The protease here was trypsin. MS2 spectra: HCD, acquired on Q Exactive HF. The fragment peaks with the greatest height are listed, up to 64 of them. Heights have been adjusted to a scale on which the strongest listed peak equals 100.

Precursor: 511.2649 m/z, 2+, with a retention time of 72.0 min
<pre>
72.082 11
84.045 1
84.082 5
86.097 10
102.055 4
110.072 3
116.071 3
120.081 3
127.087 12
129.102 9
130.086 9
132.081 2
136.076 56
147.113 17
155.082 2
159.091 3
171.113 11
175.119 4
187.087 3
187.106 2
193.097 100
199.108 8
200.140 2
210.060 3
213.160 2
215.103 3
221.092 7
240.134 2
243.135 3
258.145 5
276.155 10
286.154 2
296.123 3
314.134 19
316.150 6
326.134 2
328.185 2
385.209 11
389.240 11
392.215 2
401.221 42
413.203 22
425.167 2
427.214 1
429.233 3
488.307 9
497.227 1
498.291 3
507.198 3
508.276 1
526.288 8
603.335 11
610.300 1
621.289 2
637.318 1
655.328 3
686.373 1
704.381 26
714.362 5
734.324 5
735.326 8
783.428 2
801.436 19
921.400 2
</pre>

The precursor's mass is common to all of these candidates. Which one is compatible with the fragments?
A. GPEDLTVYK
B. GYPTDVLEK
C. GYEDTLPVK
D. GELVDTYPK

B, GYPTDVLEK.

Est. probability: 99%
Assigned peaks:
147.113  y1
276.155  y2
389.240  y3
488.307  y4
603.335  y5
704.381  y6
801.436  y7
401.221  y7++
221.092  b2
129.102  y1-H2O
130.086  y1-NH3
258.145  y2-H2O
686.373  y6-H2O
783.428  y7-H2O
392.215  y7-H2O++
193.097  a2
171.113  int PT-CO
187.106  int DV-CO
199.108  int PT
213.160  int VL
215.103  int DV
243.135  int LE
296.123  int PTD-H2O
314.134  int PTD
316.150  int TDV
328.185  int DVL
413.203  int PTDV
429.233  int TDVL
526.288  int PTDVL
655.328  int PTDVLE
72.082  immonium V
84.045  immonium E-H2O
84.082  immonium K-NH3
86.097  immonium L/I
102.055  immonium E
136.076  immonium Y